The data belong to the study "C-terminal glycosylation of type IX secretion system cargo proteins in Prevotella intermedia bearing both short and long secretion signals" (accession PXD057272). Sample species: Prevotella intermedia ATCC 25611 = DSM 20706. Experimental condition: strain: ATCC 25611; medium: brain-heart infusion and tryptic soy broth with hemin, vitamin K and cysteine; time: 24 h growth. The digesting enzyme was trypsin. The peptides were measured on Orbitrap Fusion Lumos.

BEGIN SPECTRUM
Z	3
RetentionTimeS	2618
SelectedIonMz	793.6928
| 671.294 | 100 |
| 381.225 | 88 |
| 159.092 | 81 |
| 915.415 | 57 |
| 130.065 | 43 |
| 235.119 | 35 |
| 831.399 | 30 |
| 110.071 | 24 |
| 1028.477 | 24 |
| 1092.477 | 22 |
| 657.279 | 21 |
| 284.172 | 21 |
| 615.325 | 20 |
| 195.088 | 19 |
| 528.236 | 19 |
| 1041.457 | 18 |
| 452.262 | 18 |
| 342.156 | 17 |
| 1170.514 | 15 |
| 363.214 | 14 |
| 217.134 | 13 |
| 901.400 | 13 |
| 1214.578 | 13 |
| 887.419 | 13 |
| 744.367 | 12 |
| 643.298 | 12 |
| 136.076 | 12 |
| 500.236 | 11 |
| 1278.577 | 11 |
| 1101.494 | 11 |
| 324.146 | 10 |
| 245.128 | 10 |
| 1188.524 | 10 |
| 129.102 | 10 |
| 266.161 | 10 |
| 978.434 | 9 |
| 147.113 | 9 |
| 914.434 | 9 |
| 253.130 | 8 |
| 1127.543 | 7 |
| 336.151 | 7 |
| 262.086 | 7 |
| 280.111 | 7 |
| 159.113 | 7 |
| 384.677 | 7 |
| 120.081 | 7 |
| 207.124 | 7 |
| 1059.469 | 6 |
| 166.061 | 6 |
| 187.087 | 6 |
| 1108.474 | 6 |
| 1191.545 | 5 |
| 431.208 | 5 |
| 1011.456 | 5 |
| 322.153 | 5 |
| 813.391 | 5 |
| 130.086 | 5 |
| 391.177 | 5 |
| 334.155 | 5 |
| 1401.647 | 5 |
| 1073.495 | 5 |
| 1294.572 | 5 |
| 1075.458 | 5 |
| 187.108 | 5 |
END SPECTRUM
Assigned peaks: 147.11 = y1 | 284.17 = y2 | 381.23 = y3 | 452.26 = y4 | 615.33 = y5 | 744.37 = y6 | 831.40 = y7 | 978.43 = y8 | 1092.48 = y9 | 1191.55 = y10 | 1278.58 = y11 | 195.09 = b2 | 342.16 = b3 | 528.24 = b4 | 671.29 = b5 | 336.15 = b5²⁺ | 384.68 = b6²⁺ | 915.42 = b7 | 1101.49 = b8 | 1188.52 = b9 | 1401.65 = b11 | 129.10 = y1-H2O | 130.09 = y1-NH3 | 266.16 = y2-H2O | 363.21 = y3-H2O | 813.39 = y7-H2O | 914.43 = y8-CH4SO | 1028.48 = y9-CH4SO | 1075.46 = y9-NH3 | 1127.54 = y10-CH4SO | 1214.58 = y11-CH4SO | 324.15 = b3-H2O | 1170.51 = b9-H2O | 1108.47 = b18-NH3²⁺ | 643.30 = a5 | 887.42 = a7 | 1073.50 = a8 | 159.11 = int. SV-CO | 187.11 = int. SV | 207.12 = int. PH-CO | 217.13 = int. PF-CO | 235.12 = int. PH | 245.13 = int. PF | 262.09 = int. NM(+15.99) | 334.16 = int. FW | 391.18 = int. GFW | 431.21 = int. PFW | 110.07 = H immonium | 120.08 = F immonium | 136.08 = Y immonium | 159.09 = W immonium
First choice: HGFWE(+14.02)PFWSVNM(+15.99)SEYAPHK (90%)
PTMs: methylation on E5 and oxidation on M12 | Backbone bonds with an ion: 17 of 18 | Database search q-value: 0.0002 | Residues the ladder does not order: H1-G2